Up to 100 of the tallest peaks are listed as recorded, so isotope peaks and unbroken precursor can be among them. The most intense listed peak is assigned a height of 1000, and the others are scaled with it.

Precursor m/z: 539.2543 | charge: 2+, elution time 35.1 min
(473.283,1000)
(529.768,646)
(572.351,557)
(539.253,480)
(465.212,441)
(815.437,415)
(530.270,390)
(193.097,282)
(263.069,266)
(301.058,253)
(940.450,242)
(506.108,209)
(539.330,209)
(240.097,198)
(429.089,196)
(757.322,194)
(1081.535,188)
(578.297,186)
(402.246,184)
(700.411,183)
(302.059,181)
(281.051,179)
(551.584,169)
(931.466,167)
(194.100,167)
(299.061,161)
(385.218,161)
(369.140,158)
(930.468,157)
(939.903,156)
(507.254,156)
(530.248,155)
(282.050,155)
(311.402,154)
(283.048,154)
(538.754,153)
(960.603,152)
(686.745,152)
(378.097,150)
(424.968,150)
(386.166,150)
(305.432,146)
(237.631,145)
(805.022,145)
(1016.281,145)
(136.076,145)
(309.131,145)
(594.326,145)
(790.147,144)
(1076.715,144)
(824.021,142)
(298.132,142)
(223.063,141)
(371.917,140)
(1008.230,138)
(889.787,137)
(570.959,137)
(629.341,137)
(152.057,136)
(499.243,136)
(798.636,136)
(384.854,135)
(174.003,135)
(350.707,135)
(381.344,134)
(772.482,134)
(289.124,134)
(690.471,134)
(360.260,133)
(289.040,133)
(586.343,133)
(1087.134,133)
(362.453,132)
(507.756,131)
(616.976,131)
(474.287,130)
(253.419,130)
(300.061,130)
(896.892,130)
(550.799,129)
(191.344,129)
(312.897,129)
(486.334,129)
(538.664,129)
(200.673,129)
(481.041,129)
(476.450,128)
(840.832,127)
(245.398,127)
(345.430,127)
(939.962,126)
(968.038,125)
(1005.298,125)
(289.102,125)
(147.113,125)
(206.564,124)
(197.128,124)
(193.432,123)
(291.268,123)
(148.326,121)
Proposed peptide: M[Oxidation]DDQVANIR (prob. 0.99)
Modified residues: oxidation on M1
Precursor mass error: +1.8 ppm
Share of listed intensity explained: 25%
Backbone bonds with an ion: 6 of 8
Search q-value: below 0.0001
Protein's organism: Chlamydomonas reinhardtii
Precursor neutral mass: 1076.494 Da
Marked peaks: y3 (402.246) | y4 (473.283) | y5 (572.351) | y6 (700.411) | y6^2 (350.707) | y7 (815.437) | y8 (930.468) | b2 (263.069) | b3 (378.097) | y3-NH3 (385.218) | parent-CH4SO^2 (507.254) | parent-H2O^2 (530.248) | parent^2 (539.253) | y4+i (474.287) | parent-CH4SO^2+i (507.756) | y8+i (931.466)

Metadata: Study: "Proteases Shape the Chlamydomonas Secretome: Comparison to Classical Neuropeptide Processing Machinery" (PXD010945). organism=Chlamydomonas reinhardtii. Experimental condition: material: soluble secretome of mating gametes; extract: SDS-PAGE gel slice, tryptic digest. Enzyme: trypsin. The data come from Orbitrap Fusion.